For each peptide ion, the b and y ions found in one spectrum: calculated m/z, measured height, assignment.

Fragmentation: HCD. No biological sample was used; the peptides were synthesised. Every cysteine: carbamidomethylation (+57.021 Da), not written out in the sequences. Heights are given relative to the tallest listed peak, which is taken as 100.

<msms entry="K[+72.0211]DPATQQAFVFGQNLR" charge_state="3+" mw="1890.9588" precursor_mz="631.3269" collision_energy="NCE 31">
<mass>175.1190 265.6559 288.2030 293.1476 316.1503 357.1768 367.7008 402.2459 413.2031 421.2061 456.7247 484.2402 579.7931 585.2878 587.3260 704.8702 713.3464 734.3944 833.4628 841.4050 912.4421 980.5312 1051.5684 1059.5105 1158.5790 1179.6270 1408.7332</mass>
<intensity>25 3 6 2 28 24 11 10 5 36 30 15 1 22 80 1 26 100 68 18 30 58 16 12 3 4 1</intensity>
<label>"y1" "y4²⁺" "y2" "b5²⁺" "b2" "b6²⁺" "y6²⁺" "y3" "b3" "b7²⁺" "b8²⁺" "b4" "b10²⁺" "b5" "y5" "y12²⁺" "b6" "y6" "y7" "b7" "b8" "y8" "y9" "b9" "b10" "y10" "y12"</label>
</msms>

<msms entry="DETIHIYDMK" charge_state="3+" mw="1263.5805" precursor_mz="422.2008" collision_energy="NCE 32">
<mass>139.5803 147.1128 197.0938 245.0768 278.1533 298.6374 335.1674 346.1245 393.1802 403.6969 460.2390 510.7628 556.2435 559.7448 575.2841 669.3276 709.3515 806.3865 872.4149 919.4706</mass>
<intensity>1 68 1 20 100 3 8 2 11 43 17 6 22 1 2 28 1 27 2 1</intensity>
<label>"y2²⁺" "y1" "y3²⁺" "b2" "y2" "b5²⁺" "y5²⁺" "b3" "y3" "y6²⁺" "y7²⁺" "y8²⁺" "y4" "b9²⁺" "y9²⁺" "y5" "b6" "y6" "b7" "y7"</label>
</msms>

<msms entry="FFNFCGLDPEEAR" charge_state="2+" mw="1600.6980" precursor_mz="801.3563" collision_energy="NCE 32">
<mass>175.1190 246.1561 295.1441 375.1987 409.1870 556.2554 601.2940 716.3210 773.3076 829.4050 886.3916 886.4265 1046.4572 1193.5255 1307.5685 1454.6368</mass>
<intensity>58 11 28 22 87 10 100 18 9 14 5 57 41 26 10 10</intensity>
<label>"y1" "y2" "b2" "y3" "b3" "b4" "y5" "y6" "b6" "y7" "b7" "y8" "y9" "y10" "y11" "y12"</label>
</msms>

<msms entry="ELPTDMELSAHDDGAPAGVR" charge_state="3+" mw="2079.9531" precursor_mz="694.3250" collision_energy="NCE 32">
<mass>175.1190 243.1339 274.1874 402.2459 497.7387 499.2987 533.2573 570.3358 576.7733 627.3573 633.3153 670.2953 687.3018 697.8366 742.3842 756.3196 791.8381 820.8703 840.3645 857.4112 871.3941 919.9205 994.4701 1065.5072 1152.5392 1265.6233 1394.6659</mass>
<intensity>100 25 3 3 11 35 4 4 9 21 17 2 12 10 19 6 5 81 1 33 40 53 25 13 31 7 5</intensity>
<label>"y1" "b2" "y2" "y4" "y10²⁺" "y5" "y11²⁺" "y6" "y12²⁺" "y7" "y13²⁺" "b12²⁺" "b6" "y14²⁺" "y8" "b14²⁺" "b15²⁺" "y16²⁺" "b16²⁺" "y9" "y17²⁺" "y18²⁺" "y10" "y11" "y12" "y13" "y14"</label>
</msms>

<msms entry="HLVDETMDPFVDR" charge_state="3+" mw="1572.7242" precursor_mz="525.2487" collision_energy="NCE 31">
<mass>175.1190 175.6130 251.1503 268.6450 290.1459 297.6477 317.1714 348.1716 350.2187 374.6848 389.2143 440.2051 465.2456 471.2053 519.7317 536.2827 594.2882 633.3355 695.3359 748.3624 826.3763 879.4029 941.4033 980.4506 1038.4561 1185.5245</mass>
<intensity>37 1 32 1 5 1 36 4 14 2 13 1 15 1 1 30 19 100 27 15 3 3 9 1 1 1</intensity>
<label>"y1" "b3²⁺" "b2" "y4²⁺" "y2" "b5²⁺" "y5²⁺" "b6²⁺" "b3" "y6²⁺" "y3" "y7²⁺" "b4" "b8²⁺" "b9²⁺" "y4" "b5" "y5" "b6" "y6" "b7" "y7" "b8" "y8" "b9" "b10"</label>
</msms>

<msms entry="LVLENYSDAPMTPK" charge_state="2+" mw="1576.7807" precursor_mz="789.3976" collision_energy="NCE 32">
<mass>147.1128 213.1598 244.1656 326.2438 345.2133 505.2366 569.3293 573.3065 626.7794 644.3436 759.3705 846.4026 1009.4659 1123.5088 1252.5514 1365.6355 1431.6825</mass>
<intensity>67 98 100 10 25 11 18 74 11 10 48 42 45 30 29 29 3</intensity>
<label>"y1" "b2" "y2" "b3" "y3" "y9²⁺" "b5" "y5" "y11²⁺" "y6" "y7" "y8" "y9" "y10" "y11" "y12" "b13"</label>
</msms>

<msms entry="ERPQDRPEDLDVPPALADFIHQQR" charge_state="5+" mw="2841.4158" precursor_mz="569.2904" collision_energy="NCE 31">
<mass>175.1190 284.6512 286.1510 303.1775 315.1630 341.1932 383.2037 412.8704 414.7274 431.2361 432.5667 464.9176 472.2408 504.7465 507.7594 511.2623 516.5865 562.2599 564.3015 568.2950 599.8200 618.8020 626.2892 648.3464 655.3339 672.3325 676.3155 681.3791 696.8727 725.8497 774.3761 803.9205 828.4475 847.4225 858.4210 943.4744 950.4816 1014.5115 1127.5956 1138.0713 1198.6327 1295.6855</mass>
<intensity>7 5 4 3 1 1 4 1 4 11 10 21 2 2 7 2 1 12 8 10 7 4 1 35 1 1 100 4 17 44 1 1 6 3 1 6 1 7 1 1 1 1</intensity>
<label>"y1" "y4²⁺" "b2" "y2" "y7³⁺" "y5²⁺" "b3" "b10³⁺" "y6²⁺" "y3" "y11³⁺" "y12³⁺" "y7²⁺" "b8²⁺" "y8²⁺" "b4" "b13³⁺" "b9²⁺" "y9²⁺" "y4" "y10²⁺" "b10²⁺" "b5" "y11²⁺" "y17³⁺" "b18³⁺" "b11²⁺" "y5" "y12²⁺" "b12²⁺" "b13²⁺" "y14²⁺" "y6" "b22³⁺" "b15²⁺" "y7" "b17²⁺" "y8" "y9" "b20²⁺" "y10" "y11"</label>
</msms>

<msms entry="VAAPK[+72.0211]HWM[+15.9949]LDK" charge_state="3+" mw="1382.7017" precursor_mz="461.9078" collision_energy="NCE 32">
<mass>147.1128 171.1128 242.1499 262.1397 339.2027 375.2238 522.2592 523.2604 561.7919 571.7868 607.3054 619.3054 642.8239 708.3385 845.3975 1045.5135 1142.5663</mass>
<intensity>35 65 9 21 1 13 7 12 1 100 39 1 15 16 19 4 6</intensity>
<label>"y1" "b2" "b3" "y2" "b4" "y3" "y4" "y7²⁺" "b9²⁺" "y8²⁺" "y9²⁺" "b10²⁺" "y10²⁺" "y5" "y6" "y7" "y8"</label>
</msms>

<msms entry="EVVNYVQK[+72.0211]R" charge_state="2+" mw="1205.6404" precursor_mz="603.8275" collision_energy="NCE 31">
<mass>175.1190 229.1183 328.1867 375.2350 383.2163 442.2296 489.7720 503.2936 602.3621 605.2930 765.4254 879.4683 978.5367</mass>
<intensity>100 69 2 13 2 1 1 50 58 12 53 75 44</intensity>
<label>"y1" "b2" "b3" "y2" "y5²⁺" "b4" "y7²⁺" "y3" "y4" "b5" "y5" "y6" "y7"</label>
</msms>

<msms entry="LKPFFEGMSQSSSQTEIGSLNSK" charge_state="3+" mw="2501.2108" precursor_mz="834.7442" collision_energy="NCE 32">
<mass>147.1128 234.1448 242.1863 339.2391 348.1878 359.7083 424.2296 461.2718 474.7535 548.3038 583.2892 605.3253 626.8052 633.3759 669.3308 670.3212 718.4094 762.4185 777.8665 828.3903 847.4520 892.9116 935.4283 948.4996 1037.5125 1076.5582 1131.0232 1163.5902 1165.5710 1195.0707 1250.6223 1252.6030 1337.6543 1339.6351 1426.6671 1552.7449 1554.7257 1784.8159</mass>
<intensity>21 14 43 1 33 1 1 17 1 24 5 100 3 4 1 5 54 6 1 2 41 3 1 58 7 8 5 3 5 1 14 8 7 5 3 1 2 3</intensity>
<label>"y1" "y2" "b2" "b3" "y3" "y7²⁺" "y8²⁺" "y4" "y9²⁺" "y5" "b10²⁺" "y6" "b11²⁺" "b5" "y13²⁺" "b12²⁺" "y7" "b6" "b14²⁺" "b15²⁺" "y8" "b16²⁺" "y18²⁺" "y9" "b9" "y10" "y21²⁺" "y11" "b10" "y22²⁺" "y12" "b11" "y13" "b12" "b13" "y15" "b14" "b16"</label>
</msms>

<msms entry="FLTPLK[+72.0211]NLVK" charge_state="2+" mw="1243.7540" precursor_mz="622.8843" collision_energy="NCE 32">
<mass>147.1128 246.1812 261.1598 359.2653 362.2074 393.7578 442.2842 459.2602 473.3082 492.8080 572.3442 673.4243 786.5084 883.5612 984.6088 1097.6929</mass>
<intensity>23 4 94 1 25 3 60 1 10 21 2 18 15 100 47 4</intensity>
<label>"y1" "y2" "b2" "y3" "b3" "y6²⁺" "y7²⁺" "b4" "y4" "y8²⁺" "b5" "y5" "y6" "y7" "y8" "y9"</label>
</msms>

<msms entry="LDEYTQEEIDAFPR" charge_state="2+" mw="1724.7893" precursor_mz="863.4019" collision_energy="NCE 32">
<mass>175.1190 229.1183 272.1717 358.1609 419.2401 490.2773 521.2242 603.2935 605.3042 622.2719 684.8251 718.3882 750.3304 847.4308 879.3730 976.4734 1008.4156 1104.5320 1205.5797 1368.6431 1454.6322 1497.6857 1551.6849 1612.7125</mass>
<intensity>47 88 83 83 38 60 9 4 60 3 1 36 4 53 3 100 1 79 100 13 5 1 1 1</intensity>
<label>"y1" "b2" "y2" "b3" "y3" "y4" "b4" "y10²⁺" "y5" "b5" "y11²⁺" "y6" "b6" "y7" "b7" "y8" "b8" "y9" "y10" "y11" "b12" "y12" "b13" "y13"</label>
</msms>

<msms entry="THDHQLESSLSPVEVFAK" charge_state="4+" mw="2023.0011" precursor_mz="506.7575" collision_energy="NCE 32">
<mass>147.1128 183.1128 218.1499 239.1139 365.2183 366.6748 395.2289 464.2867 474.7121 491.1997 518.2281 574.7702 582.3190 593.3293 618.2862 619.2583 692.3978 703.3823 732.3423 789.4505 861.3849 948.4170 1035.4490 1163.6306</mass>
<intensity>82 55 24 100 20 4 41 23 16 20 26 30 9 49 11 8 35 29 7 44 11 1 7 2</intensity>
<label>"y1" "y3²⁺" "y2" "b2" "y3" "b6²⁺" "y7²⁺" "y4" "b8²⁺" "b4" "b9²⁺" "b10²⁺" "y11²⁺" "y5" "b11²⁺" "b5" "y6" "y13²⁺" "b6" "y7" "b7" "b8" "b9" "y11"</label>
</msms>

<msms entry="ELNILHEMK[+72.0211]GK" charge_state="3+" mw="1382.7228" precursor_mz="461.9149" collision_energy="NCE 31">
<mass>147.1128 204.1343 243.1339 401.1998 404.2504 457.7419 514.2839 535.2908 571.3054 619.3159 627.8474 664.3334 720.4039 801.3923 849.4465 914.4764 1027.5604</mass>
<intensity>47 14 14 100 22 45 9 21 29 2 3 39 1 52 1 12 3</intensity>
<label>"y1" "y2" "b2" "y6²⁺" "y3" "y7²⁺" "y8²⁺" "y4" "y9²⁺" "b10²⁺" "y10²⁺" "y5" "b6" "y6" "b7" "y7" "y8"</label>
</msms>